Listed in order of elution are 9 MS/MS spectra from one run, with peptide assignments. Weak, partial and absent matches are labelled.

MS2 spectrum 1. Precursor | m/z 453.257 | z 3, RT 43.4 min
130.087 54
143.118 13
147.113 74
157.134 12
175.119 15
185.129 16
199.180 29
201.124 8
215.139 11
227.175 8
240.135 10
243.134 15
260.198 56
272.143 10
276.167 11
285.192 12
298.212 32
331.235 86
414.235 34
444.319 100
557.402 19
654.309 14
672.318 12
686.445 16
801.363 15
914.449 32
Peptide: KK(fo)EEEELIALK
Estimated probability: 45%
Competing matches: K(fo)KEEEELIALK (25%); (fo)-KKEEEELIALK (15%)
Too few site-determining ions to place the modification firmly.
Measured neutral mass: 1356.749 Da
Fragment matches (first sequence): 130.087 [y1-NH3], 147.113 [y1], 157.134 [int(IA-CO)], 185.129 [int(IA)], 199.180 [int(LI-CO)], 215.139 [int(EL-CO)], 227.175 [int(LI)], 243.134 [int(EL)], 260.198 [y2], 272.143 [b4^2+], 285.192 [b2], 298.212 [int(LIA)], 331.235 [y3], 414.235 [b3], 444.319 [y4], 557.402 [y5], 654.309 [b5-H2O], 672.318 [b5], 686.445 [y6], 801.363 [b6], 914.449 [b7]

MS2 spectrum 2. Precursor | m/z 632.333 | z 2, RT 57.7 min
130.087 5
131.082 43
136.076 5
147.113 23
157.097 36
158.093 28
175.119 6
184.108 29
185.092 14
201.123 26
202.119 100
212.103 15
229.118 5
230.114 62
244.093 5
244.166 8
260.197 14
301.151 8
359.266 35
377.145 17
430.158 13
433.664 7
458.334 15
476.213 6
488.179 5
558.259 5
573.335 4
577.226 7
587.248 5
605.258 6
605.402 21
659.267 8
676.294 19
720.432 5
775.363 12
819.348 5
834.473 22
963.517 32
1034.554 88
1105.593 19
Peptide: (cam)-TAAENDFVVLK
Estimated probability: 85%
Competing matches: none of these (15%)
Cleavages seen: 10 of 10; Measured neutral mass: 1262.651 Da
Fragment matches: 130.087 [y1-NH3], 131.082 [a1], 147.113 [y1], 202.119 [a2], 212.103 [b2-H2O], 230.114 [b2], 244.093 [int(EN)], 260.197 [y2], 301.151 [b3], 359.266 [y3], 377.145 [int(NDF)], 430.158 [int(AEND)], 458.334 [y4], 476.213 [int(NDFV)], 605.402 [y5], 659.267 [b6], 720.432 [y6], 834.473 [y7], 963.517 [y8], 1034.554 [y9], 1105.593 [y10]

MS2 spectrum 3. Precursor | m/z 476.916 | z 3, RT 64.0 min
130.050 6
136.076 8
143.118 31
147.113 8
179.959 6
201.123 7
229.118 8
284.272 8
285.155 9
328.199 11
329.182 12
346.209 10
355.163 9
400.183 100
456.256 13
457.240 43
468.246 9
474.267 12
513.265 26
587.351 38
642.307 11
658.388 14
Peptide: (cam)-LNDLEEALQQAK
Estimated probability: 75%
Competing matches: none of these (25%)
Measured neutral mass: 1427.726 Da
Fragment matches: 143.118 [a1], 147.113 [y1], 201.123 [y2-NH3], 229.118 [int(DL)], 285.155 [b2], 328.199 [y3-H2O], 329.182 [y3-NH3], 346.209 [y3], 400.183 [b3], 456.256 [y4-H2O], 457.240 [y4-NH3], 474.267 [y4], 513.265 [b4], 587.351 [y5], 642.307 [b5], 658.388 [y6]

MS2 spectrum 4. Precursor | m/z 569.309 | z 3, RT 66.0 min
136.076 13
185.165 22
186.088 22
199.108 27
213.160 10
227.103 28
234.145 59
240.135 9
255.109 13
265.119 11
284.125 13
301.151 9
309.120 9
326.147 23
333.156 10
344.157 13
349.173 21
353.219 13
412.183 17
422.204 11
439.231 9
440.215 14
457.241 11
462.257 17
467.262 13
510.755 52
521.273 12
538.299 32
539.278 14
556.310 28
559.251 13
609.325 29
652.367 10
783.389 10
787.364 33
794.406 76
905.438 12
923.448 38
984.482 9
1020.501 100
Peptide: ILNASAIPEGQFIDSK selected as M+3
Estimated probability: 90%
Cleavages seen: 7 of 15; Measured neutral mass: 1704.905 Da (M+3 peak)
Fragment matches: 186.088 [int(NA)], 199.108 [int(PE-CO)], 227.103 [int(PE)], 234.145 [y2], 284.125 [int(PEG)], 333.156 [int(GQF)], 344.157 [int(NASA)], 349.173 [y3], 412.183 [int(PEGQ)], 462.257 [y4], 510.755 [y9^2+], 559.251 [int(PEGQF)], 609.325 [y5], 794.406 [y7], 905.438 [y8-H2O], 923.448 [y8], 1020.501 [y9]

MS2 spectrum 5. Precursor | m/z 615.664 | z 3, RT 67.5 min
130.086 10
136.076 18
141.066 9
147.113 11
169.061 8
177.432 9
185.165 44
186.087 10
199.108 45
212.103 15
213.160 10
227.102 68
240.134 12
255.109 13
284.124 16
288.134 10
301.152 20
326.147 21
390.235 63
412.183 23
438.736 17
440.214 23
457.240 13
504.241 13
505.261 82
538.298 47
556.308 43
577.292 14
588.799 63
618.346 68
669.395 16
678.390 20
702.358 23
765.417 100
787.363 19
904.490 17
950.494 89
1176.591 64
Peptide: VLNASAIPEGQFIDSK(fo)K
Estimated probability: 90%
Cleavages seen: 9 of 16; Measured neutral mass: 1843.970 Da
Fragment matches: 130.086 [y1-NH3], 147.113 [y1], 185.165 [a2], 186.087 [int(NA)], 199.108 [int(PE-CO)], 213.160 [b2], 227.102 [int(PE)], 284.124 [int(PEG)], 390.235 [y3], 412.183 [int(PEGQ)], 505.261 [y4], 538.298 [b6-H2O], 556.308 [b6], 588.799 [y10^2+], 618.346 [y5], 669.395 [b7], 765.417 [y6], 950.494 [y8], 1176.591 [y10]

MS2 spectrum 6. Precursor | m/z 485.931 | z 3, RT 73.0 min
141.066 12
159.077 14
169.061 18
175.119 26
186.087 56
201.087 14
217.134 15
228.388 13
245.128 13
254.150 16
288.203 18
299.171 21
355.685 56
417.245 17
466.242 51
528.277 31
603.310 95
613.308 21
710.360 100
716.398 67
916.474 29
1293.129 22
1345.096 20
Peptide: ANLLQAEIE(cam)ELR
Estimated probability: 70%
Competing matches: none of these (30%)
Measured neutral mass: 1454.771 Da
Fragment matches: 169.061 [b2-NH3], 175.119 [y1], 186.087 [b2], 201.087 [int(AE)], 288.203 [y2], 299.171 [b3], 417.245 [y3], 603.310 [y4], 716.398 [y5], 916.474 [y7]

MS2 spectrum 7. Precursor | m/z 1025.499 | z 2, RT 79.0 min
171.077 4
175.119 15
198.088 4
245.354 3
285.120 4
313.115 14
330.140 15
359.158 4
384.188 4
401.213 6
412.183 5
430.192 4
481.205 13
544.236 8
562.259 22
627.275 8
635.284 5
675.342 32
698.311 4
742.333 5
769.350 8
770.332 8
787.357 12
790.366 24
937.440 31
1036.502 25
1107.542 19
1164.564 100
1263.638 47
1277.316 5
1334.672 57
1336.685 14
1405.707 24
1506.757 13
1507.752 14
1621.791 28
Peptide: (cam)-GTGGVDTAAVGAVFDISNADR
Estimated probability: 30%
Competing matches: none of these (70%)
Measured neutral mass: 2048.983 Da
Fragment matches: 175.119 [y1], 198.088 [b2-H2O], 330.140 [b4], 359.158 [int(DTAA)], 430.192 [int(DISN)], 544.236 [b6], 562.259 [y5], 627.275 [b7-H2O], 675.342 [y6], 698.311 [b8-H2O], 769.350 [b9-H2O], 787.357 [b9], 790.366 [y7], 937.440 [y8], 1036.502 [y9], 1107.542 [y10], 1164.564 [y11], 1263.638 [y12], 1334.672 [y13], 1405.707 [y14], 1506.757 [y15], 1507.752 [y15 13C], 1621.791 [y16]

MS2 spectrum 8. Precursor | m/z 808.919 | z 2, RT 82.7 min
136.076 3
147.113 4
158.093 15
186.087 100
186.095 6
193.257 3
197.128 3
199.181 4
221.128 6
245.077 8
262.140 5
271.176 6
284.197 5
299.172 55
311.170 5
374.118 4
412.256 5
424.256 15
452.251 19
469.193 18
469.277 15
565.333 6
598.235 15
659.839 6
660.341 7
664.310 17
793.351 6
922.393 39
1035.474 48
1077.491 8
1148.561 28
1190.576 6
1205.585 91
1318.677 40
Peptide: (cam)-AGLLGLLEEMRDDK
Estimated probability: 70%
Competing matches: none of these (30%)
Measured neutral mass: 1615.823 Da
Fragment matches: 147.113 [y1], 158.093 [a2], 186.087 [b2], 262.140 [y2], 271.176 [a3], 284.197 [int(GLL)], 299.172 [b3], 412.256 [b4], 469.277 [b5], 659.839 [y11^2+], 660.341 [y11^2+ 13C], 664.310 [y5], 793.351 [y6], 922.393 [y7], 1035.474 [y8], 1148.561 [y9], 1205.585 [y10], 1318.677 [y11]

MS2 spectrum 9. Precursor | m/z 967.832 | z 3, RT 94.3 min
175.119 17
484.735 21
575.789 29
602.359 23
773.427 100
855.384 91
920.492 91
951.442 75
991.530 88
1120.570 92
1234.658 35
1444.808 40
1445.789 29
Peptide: M(ox)QGTLEDQIIQANPLLEAFGNAK(fo)TVR
Estimated probability: 25%
Competing matches: MQGTLEDQIIQANP(ox)LLEAFGNAK(fo)TVR (10%); none of these (65%)
Too few site-determining ions to place the modification firmly.
Measured neutral mass: 2900.474 Da
Fragment matches (first sequence): 175.119 [y1], 602.359 [y5], 773.427 [y7], 855.384 [b8-CH4SO], 920.492 [y8], 991.530 [y9], 1120.570 [y10], 1234.658 [y22^2+]

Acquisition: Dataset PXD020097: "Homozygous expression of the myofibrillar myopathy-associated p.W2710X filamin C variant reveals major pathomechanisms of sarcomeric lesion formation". Sample from Mus musculus. The sample: material: soleus muscle fiber sarcoplasm, laser-microdissected; extract: tryptic digest. Digestion of the proteins employed trypsin. MS used: Q Exactive.